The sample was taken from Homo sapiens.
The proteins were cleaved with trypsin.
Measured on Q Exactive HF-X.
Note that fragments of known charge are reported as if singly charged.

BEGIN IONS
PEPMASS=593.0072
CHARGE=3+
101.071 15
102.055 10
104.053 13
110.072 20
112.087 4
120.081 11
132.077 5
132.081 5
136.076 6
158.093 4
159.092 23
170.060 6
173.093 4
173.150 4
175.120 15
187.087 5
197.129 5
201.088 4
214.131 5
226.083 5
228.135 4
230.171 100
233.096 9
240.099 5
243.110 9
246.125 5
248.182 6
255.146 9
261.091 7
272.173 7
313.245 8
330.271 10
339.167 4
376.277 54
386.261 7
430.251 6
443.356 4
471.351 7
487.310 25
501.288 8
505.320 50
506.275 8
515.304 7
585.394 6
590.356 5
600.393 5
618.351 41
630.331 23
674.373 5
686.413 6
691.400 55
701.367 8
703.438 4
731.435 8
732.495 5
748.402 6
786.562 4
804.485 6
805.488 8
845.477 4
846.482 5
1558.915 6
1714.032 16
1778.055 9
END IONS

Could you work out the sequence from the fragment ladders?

The precursor at m/z 593.0072, charge 3+, has a neutral mass of 1776.000 Da.

y ions in order from the C-terminus, measured from water plus a proton (19.018):
y1 376.277: +357.259 = K(+229.16)
y2 505.320: +129.043 = E
y3 691.400: +186.080 = W
y4 804.485: +113.085 = L/I
Beyond the last y ion, up to the whole peptide (MH+): 972.52 = an unassigned stretch

Reading the b ions from the N-terminus, with a proton (1.007) as the start:
b2 261.091: +260.084 = possibly E + M (order not shown)
b3 618.351: +357.260 = K(+229.16)
b4 731.435: +113.084 = L/I
b5 845.477: +114.042 = N

Joining the ladders at b 845.477 and y 804.485: 128.05 = Q

Putting the steps together: [260.084 Da]K[TMT6plex]LNQLWEK[TMT6plex]. This is not a full sequence. Leu and Ile weigh the same, so both are written L.

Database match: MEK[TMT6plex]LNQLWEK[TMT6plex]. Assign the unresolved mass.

260.084 = ME (calculated 260.083)
Total: 1776.001 Da calculated, 1776.000 Da from the precursor.

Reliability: confident, 99%
Peaks accounted for:
m/z 376.28: y(1)
m/z 505.32: y(2)
m/z 691.40: y(3)
m/z 804.49: y(4)
m/z 261.09: b(2)
m/z 618.35: b(3)
m/z 731.44: b(4)
m/z 845.48: b(5)
m/z 487.31: y(2)-H2O
m/z 674.37: y(3)-NH3
m/z 233.10: a(2)
m/z 590.36: a(3)
m/z 703.44: a(4)
m/z 228.14: internal-LN
m/z 243.11: internal-NQ
m/z 443.36: internal-K[TMT6plex]L-CO
m/z 471.35: internal-K[TMT6plex]L
m/z 585.39: internal-K[TMT6plex]LN
m/z 600.39: internal-EK[TMT6plex]L
m/z 101.07: immonium Q
m/z 102.06: immonium E
m/z 104.05: immonium M
m/z 159.09: immonium W
m/z 230.17: cleaved tag